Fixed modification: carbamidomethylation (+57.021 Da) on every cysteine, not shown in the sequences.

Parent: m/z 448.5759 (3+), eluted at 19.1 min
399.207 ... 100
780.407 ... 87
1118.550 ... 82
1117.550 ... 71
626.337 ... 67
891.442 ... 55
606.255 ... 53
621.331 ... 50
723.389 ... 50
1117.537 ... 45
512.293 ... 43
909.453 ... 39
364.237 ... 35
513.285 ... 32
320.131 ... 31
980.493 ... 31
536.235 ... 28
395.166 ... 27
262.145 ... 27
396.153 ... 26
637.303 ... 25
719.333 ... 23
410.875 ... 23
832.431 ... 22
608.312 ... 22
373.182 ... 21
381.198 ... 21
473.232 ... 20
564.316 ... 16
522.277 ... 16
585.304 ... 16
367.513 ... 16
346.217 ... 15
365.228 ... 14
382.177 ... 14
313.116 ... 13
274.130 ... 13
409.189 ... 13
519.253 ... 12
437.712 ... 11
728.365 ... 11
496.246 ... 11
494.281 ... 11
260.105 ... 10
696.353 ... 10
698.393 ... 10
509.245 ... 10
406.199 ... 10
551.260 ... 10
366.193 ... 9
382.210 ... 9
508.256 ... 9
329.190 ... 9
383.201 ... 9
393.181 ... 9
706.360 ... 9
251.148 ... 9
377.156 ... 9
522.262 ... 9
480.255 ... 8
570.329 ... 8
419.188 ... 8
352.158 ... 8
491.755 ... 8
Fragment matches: 399.207 is y3, 512.293 is y4, 626.337 is y5, 723.389 is y6, 780.407 is y7, 909.453 is y8, 980.493 is y9, 1117.550 is y10, 364.237 is b3, 564.316 is b5, 621.331 is b6, 832.431 is b8, 585.304 is b11++, 381.198 is y3-H2O, 382.177 is y3-NH3, 494.281 is y4-H2O, 706.360 is y6-NH3, 891.442 is y8-H2O, 346.217 is b3-H2O, 251.148 is internal LH, 382.210 is internal GPNL, 395.166 is internal HAEG, 1118.550 is y10 isotope
Likeliest peptide: LLHAEGPNLHSR - 0.99
PTMs: none; Calculated mass: 1342.7106 Da; Error: -3.5 ppm; Cleavages seen: 9 of 11; Measured neutral mass: 1342.706 Da

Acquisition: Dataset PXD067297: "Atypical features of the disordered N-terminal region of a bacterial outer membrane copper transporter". This one is from Caulobacter vibrioides NA1000. Digestion protease: trypsin. The experiment used timsTOF Pro as its mass spectrometer.